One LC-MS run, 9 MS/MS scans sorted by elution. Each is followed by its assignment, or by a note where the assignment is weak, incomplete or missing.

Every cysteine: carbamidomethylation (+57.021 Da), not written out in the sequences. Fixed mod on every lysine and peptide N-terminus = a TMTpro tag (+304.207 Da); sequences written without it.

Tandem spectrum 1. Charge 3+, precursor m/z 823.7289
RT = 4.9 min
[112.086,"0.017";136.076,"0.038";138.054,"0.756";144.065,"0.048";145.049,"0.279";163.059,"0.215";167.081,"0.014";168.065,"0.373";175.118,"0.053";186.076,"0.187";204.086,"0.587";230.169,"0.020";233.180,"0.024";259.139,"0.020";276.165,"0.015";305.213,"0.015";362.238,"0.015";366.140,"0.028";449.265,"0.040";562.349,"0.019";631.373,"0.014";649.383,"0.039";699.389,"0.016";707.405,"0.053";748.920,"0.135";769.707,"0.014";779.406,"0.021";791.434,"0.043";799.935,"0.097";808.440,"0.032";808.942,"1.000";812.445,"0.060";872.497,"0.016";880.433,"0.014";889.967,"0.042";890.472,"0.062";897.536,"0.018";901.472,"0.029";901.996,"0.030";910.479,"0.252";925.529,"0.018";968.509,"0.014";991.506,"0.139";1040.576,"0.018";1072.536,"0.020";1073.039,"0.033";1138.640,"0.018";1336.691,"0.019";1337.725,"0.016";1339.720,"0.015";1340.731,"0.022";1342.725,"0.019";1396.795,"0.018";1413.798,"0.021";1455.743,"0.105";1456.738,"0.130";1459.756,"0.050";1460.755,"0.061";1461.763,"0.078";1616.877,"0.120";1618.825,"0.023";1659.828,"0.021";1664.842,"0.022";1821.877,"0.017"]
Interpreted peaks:
112.09  imm R-NH3
136.08  imm Y
138.05  ox HexNAc fragment
144.07  ox HexNAc fragment
168.07  ox HexNAc-2H2O
175.12  y1+
186.08  ox HexNAc-H2O
204.09  ox HexNAc
259.14  y2-NH3+
276.17  y2+
305.21  tag ion
362.24  b1+
366.14  ox HexHexNAc
449.27  b2+
562.35  b3+
631.37  b4-H2O+
649.38  b4+
707.41  Y0++
808.94  Y1++
812.45  b5+
897.54  a6+
910.48  Y2++
925.53  b6+
991.51  Y3++
1072.54  Y4++
1073.04  Y4++ isotope
1138.64  b8+
1413.80  Y0+
1616.88  Y1+
Candidates, best first:
#1 GSLSYLN(HexNAc2Hex4)VTR selected as M+1 (0.90)
Chemical formula: C96[13C]7H171N17[15N]2O49 | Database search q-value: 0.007 | Residues whose order the peaks leave open: N7-V8

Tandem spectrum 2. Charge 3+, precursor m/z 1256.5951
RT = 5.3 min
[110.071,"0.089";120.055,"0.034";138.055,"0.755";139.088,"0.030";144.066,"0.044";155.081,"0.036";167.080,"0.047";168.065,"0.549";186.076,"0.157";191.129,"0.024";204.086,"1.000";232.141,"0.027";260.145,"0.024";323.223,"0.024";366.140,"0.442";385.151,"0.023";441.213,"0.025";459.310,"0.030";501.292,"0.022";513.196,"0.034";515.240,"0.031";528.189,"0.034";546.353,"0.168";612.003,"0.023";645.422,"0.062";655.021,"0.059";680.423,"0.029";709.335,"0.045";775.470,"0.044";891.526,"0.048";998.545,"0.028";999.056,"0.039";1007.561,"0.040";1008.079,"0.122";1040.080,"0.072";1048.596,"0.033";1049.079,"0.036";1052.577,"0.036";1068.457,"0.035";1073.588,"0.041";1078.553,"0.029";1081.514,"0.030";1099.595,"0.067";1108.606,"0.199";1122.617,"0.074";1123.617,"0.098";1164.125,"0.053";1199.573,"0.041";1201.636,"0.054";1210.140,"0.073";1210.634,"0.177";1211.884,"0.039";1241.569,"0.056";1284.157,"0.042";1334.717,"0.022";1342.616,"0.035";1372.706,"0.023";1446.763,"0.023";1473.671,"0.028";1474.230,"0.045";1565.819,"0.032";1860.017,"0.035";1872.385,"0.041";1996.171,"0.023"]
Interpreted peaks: no ion series assigned
Candidates, best first: unassigned

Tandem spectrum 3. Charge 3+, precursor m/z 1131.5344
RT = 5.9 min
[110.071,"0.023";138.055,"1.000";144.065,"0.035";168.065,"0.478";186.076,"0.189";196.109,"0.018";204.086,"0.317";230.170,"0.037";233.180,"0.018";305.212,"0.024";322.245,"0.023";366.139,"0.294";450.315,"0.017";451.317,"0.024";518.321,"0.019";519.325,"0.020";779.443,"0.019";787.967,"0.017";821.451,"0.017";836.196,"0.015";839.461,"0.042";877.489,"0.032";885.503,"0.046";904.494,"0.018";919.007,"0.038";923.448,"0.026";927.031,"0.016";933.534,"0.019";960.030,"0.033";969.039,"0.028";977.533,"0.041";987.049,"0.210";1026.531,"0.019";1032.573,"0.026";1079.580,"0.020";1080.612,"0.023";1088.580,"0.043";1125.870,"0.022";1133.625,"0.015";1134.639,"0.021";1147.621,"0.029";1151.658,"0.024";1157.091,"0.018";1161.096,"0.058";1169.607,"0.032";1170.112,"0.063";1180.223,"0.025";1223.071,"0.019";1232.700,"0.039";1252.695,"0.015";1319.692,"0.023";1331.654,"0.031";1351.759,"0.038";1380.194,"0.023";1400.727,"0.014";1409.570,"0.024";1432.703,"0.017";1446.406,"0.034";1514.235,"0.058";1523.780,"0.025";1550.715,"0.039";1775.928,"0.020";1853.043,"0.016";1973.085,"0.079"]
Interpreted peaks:
138.06  ox HexNAc fragment
144.07  ox HexNAc fragment
168.07  ox HexNAc-2H2O
186.08  ox HexNAc-H2O
204.09  ox HexNAc
305.21  tag ion
366.14  ox HexHexNAc
451.32  y1+
518.32  b2+
821.45  y4-H2O+
839.46  y4+
885.50  Y0++
987.05  Y1++
1080.61  y6+
1088.58  Y2++
1133.63  y7-H2O+
1134.64  y7-H2O+ isotope
1151.66  y7+
1169.61  Y3++
1170.11  Y3++ isotope
1252.70  y8+
1319.69  b9+
1331.65  Y5++
1351.76  y9+
1973.09  Y1+
Candidates, best first:
#1 N(HexNAc4Hex5)VTAQICIDK (0.90)
Chemical formula: C126[13C]14H236N20[15N]4O68S | Mass error: -0.1 ppm | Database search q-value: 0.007 | Residues whose order the peaks leave open: Q5-I6, C7-D9

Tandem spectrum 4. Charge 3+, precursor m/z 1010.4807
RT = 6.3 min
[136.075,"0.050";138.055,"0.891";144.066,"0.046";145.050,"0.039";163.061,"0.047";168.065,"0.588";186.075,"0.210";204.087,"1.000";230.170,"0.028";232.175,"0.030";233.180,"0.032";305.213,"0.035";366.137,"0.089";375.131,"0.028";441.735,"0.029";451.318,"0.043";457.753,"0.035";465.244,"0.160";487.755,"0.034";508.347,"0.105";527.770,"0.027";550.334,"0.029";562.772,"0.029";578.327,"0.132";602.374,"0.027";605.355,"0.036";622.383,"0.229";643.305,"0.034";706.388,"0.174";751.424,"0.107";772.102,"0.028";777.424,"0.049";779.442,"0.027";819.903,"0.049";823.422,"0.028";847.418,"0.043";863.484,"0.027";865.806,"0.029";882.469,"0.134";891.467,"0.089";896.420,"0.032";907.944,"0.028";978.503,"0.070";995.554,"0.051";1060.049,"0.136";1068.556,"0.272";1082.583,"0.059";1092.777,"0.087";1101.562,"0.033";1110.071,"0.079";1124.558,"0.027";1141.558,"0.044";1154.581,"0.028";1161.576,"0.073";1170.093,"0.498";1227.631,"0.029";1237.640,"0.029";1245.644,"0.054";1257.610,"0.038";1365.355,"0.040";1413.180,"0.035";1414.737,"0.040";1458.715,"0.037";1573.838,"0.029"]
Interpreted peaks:
136.08  imm Y
138.06  ox HexNAc fragment
144.07  ox HexNAc fragment
168.07  ox HexNAc-2H2O
186.08  ox HexNAc-H2O
204.09  ox HexNAc
305.21  tag ion
366.14  ox HexHexNAc
375.13  int. MEN
441.74  y5++
451.32  y1+
465.24  b1+
508.35  y2+
550.33  a2+
578.33  b2+
605.36  y3-NH3+
622.38  y3+
706.39  b3+
751.42  y4+
777.42  b4+
882.47  y5+
891.47  b5+
995.55  y6+
1068.56  Y0++
1082.58  y7+
1141.56  b7+
1170.09  Y1++
1227.63  y8-H2O+
1245.64  y8+
Candidates, best first:
#1 CIQAN(HexNAc2Hex3)YSLMENGK selected as M+1 (0.90)
Chemical formula: C113[13C]14H208N22[15N]4O53S2 | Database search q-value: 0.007 | Residues whose order the peaks leave open: none

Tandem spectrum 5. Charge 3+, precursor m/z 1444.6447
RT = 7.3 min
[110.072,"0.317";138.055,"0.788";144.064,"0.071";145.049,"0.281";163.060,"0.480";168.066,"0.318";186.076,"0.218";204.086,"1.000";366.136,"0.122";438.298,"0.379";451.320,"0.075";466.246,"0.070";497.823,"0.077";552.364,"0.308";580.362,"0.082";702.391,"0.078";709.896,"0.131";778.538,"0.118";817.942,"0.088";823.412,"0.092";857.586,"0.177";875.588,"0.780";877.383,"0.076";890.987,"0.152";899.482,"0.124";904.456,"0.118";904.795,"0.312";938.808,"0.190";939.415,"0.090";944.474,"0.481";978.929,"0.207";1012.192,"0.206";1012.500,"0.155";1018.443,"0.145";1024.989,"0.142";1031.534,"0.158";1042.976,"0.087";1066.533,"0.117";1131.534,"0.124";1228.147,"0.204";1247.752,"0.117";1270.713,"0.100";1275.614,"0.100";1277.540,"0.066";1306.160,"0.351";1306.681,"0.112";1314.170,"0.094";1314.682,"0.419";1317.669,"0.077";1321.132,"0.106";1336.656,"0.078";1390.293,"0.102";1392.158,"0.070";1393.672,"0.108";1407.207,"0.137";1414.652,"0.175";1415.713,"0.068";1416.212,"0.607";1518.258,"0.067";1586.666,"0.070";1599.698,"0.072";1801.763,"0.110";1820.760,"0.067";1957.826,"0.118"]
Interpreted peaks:
110.07  imm H
138.06  ox HexNAc fragment
144.06  ox HexNAc fragment
168.07  ox HexNAc-2H2O
186.08  ox HexNAc-H2O
204.09  ox HexNAc
366.14  ox HexHexNAc
438.30  y5++
451.32  y1+
497.82  y6-H2O++
552.36  y2+
580.36  y7++
709.90  y10++
778.54  y4+
817.94  y12++
823.41  b4+
875.59  y5+
877.38  b13++
944.47  Y1+++
1314.68  Y0++
1416.21  Y1++
Candidates, best first:
#1 CNMIN(HexNAc2Hex8)GTDGDSFHPLITK selected as M+1 (0.90)
Chemical formula: C165[13C]14H290N28[15N]4O85S2 | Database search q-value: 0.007 | Residues whose order the peaks leave open: C1-I4, N5-G6, T7-D8, G9-S11, F12-H13

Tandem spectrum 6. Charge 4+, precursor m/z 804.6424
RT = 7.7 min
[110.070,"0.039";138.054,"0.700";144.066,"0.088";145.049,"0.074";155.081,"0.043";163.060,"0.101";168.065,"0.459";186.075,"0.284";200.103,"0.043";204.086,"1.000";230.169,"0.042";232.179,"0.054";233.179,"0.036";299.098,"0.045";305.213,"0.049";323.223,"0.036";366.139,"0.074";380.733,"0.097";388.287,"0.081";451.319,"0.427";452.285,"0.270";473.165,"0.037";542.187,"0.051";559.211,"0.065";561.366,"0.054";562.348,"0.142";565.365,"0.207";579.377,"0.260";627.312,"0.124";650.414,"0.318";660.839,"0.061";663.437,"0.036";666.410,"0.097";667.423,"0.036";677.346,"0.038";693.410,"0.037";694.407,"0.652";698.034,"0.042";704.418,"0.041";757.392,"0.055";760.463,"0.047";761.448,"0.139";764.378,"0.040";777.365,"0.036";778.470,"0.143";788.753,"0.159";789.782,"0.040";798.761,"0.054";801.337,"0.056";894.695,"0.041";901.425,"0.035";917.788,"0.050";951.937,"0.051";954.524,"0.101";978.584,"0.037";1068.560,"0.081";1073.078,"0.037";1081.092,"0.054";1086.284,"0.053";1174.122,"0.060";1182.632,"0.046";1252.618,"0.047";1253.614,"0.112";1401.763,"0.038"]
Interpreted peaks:
138.05  ox HexNAc fragment
144.07  ox HexNAc fragment
168.07  ox HexNAc-2H2O
186.08  ox HexNAc-H2O
200.10  int. QA
204.09  ox HexNAc
305.21  tag ion
366.14  ox HexHexNAc
451.32  y1+
452.29  b1+
561.37  y2-H2O+
562.35  y2-NH3+
565.37  b2+
579.38  y2+
650.41  y3+
666.41  a3+
677.35  y9-NH3++
694.41  b3+
760.46  y4-H2O+
761.45  y4-NH3+
778.47  y4+
788.75  Y1+++
954.52  b5+
978.58  y6+
1068.56  b6+
1081.09  Y0++
1182.63  Y1++
1252.62  b8-H2O+
Candidates, best first:
#1 FLEPYN(HexNAc2Hex4)DSIQAQK (0.90)
Chemical formula: C126[13C]14H221N21[15N]4O59 | Mass error: -0.2 ppm | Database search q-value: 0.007 | Residues whose order the peaks leave open: P4-Y5, S8-I9

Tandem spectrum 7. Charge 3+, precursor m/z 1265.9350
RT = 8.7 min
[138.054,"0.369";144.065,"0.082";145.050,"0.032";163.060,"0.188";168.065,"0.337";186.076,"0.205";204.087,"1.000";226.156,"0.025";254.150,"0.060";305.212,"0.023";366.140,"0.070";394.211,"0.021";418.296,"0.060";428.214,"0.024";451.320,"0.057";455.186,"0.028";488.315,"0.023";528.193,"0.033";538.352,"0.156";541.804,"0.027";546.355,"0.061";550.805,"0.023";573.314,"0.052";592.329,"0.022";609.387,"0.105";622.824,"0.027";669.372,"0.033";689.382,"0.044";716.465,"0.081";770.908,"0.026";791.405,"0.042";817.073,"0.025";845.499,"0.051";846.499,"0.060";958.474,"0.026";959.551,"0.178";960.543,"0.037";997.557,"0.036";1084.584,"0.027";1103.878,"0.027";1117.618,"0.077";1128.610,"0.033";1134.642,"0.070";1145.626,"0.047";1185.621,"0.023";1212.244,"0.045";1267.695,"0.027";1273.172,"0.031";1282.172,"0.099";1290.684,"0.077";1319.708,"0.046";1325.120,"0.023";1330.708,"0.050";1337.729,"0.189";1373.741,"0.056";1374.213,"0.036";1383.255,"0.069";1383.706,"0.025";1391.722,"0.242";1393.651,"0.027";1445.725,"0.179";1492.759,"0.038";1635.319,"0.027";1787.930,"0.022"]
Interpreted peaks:
138.05  ox HexNAc fragment
144.07  ox HexNAc fragment
168.07  ox HexNAc-2H2O
186.08  ox HexNAc-H2O
204.09  ox HexNAc
254.15  int. PGV
305.21  tag ion
366.14  ox HexHexNAc
418.30  b1+
428.21  int. QGLE
451.32  y1+
528.19  ox Hex2HexNAc
538.35  y2+
546.36  b2+
609.39  y3+
716.47  b4+
845.50  b5+
959.55  b6+
1103.88  Y4+++
1117.62  y9-NH3+
1128.61  b7-NH3+
1134.64  y9+
1145.63  b7+
1185.62  b8-NH3+
1330.71  b9+
1391.72  Y1++
1445.73  b10+
Candidates, best first:
#1 LQGLENWGQDPGVSAN(HexNAc2Hex5)ASK (0.90)
Chemical formula: C146[13C]14H257N29[15N]4O71 | Mass error: -0.9 ppm | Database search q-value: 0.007 | Residues whose order the peaks leave open: G3-L4, G8-Q9, P11-N16

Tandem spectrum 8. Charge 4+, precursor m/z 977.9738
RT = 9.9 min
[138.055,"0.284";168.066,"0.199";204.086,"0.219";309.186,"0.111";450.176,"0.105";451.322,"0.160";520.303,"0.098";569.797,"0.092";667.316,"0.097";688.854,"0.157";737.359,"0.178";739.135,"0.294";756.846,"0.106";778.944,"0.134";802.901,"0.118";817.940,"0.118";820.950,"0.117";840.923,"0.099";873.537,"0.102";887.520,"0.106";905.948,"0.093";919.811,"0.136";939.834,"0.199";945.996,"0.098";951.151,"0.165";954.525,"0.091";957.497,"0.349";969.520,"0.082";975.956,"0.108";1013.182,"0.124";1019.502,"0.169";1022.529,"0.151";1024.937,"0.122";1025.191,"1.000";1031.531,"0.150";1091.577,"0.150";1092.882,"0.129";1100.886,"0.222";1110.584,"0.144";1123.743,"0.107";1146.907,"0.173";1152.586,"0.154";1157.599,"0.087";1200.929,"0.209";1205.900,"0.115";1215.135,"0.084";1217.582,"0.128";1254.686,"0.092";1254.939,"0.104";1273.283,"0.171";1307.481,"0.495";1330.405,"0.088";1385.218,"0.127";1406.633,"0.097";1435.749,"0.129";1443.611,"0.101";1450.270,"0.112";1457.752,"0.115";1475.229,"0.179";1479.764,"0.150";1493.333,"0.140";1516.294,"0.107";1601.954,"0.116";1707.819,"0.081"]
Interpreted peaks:
138.06  ox HexNAc fragment
168.07  ox HexNAc-2H2O
204.09  ox HexNAc
450.18  y3+
520.30  b2+
688.85  y8++
802.90  y10++
954.53  b6+
957.50  Y0+++
1025.19  Y1+++
1092.88  Y2+++
1146.91  Y3+++
1200.93  Y4+++
1254.94  Y5+++
1435.75  Y0++
Candidates, best first:
#1 TNSTFVQALVEHVKEECDR, glycosylated (about 1038 Da of glycan, composition uncertain) (0.90)

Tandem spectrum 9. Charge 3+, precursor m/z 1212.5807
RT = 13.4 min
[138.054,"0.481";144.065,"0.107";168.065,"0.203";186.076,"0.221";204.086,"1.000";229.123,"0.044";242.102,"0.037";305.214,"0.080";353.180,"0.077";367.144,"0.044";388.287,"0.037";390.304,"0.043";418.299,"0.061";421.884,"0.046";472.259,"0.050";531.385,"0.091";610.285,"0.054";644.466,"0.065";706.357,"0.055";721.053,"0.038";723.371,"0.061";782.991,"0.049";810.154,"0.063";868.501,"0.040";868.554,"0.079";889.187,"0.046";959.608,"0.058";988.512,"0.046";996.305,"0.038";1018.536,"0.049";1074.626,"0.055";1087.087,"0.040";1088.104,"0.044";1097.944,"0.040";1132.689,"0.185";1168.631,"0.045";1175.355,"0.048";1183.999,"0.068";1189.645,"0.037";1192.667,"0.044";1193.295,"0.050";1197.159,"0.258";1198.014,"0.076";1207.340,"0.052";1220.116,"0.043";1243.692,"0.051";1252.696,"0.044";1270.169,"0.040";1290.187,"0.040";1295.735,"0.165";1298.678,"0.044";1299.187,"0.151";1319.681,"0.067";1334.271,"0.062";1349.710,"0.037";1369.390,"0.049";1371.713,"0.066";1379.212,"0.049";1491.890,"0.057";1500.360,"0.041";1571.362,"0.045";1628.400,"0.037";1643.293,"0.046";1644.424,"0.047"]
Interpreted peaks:
138.05  ox HexNAc fragment
144.07  ox HexNAc fragment
168.07  ox HexNAc-2H2O
186.08  ox HexNAc-H2O
204.09  ox HexNAc
305.21  tag ion
390.30  a1+
418.30  b1+
531.39  b2+
644.47  b3+
959.61  b5+
1074.63  b6+
1197.16  Y1++
1270.17  Y1+Fuc++
1298.68  Y2++
1299.19  Y2++ isotope
1371.71  Y2+Fuc++
Candidates, best first:
#1 ILIWEDGSLEINN(HexNAc4Hex3Fuc1)ITR selected as M+1 (0.90)
Chemical formula: C148[13C]7H253N27[15N]2O69 | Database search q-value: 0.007 | Residues whose order the peaks leave open: W4-E5, G7-R16

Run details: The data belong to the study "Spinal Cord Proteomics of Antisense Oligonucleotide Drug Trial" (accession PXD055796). The sample was taken from Homo sapiens. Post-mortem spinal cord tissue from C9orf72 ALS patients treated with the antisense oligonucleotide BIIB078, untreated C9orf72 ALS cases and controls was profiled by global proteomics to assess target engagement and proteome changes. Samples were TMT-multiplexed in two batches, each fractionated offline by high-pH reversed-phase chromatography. Proteolytic enzyme: trypsin. Fragmentation was carried out by HCD, with Orbitrap Astral as the instrument.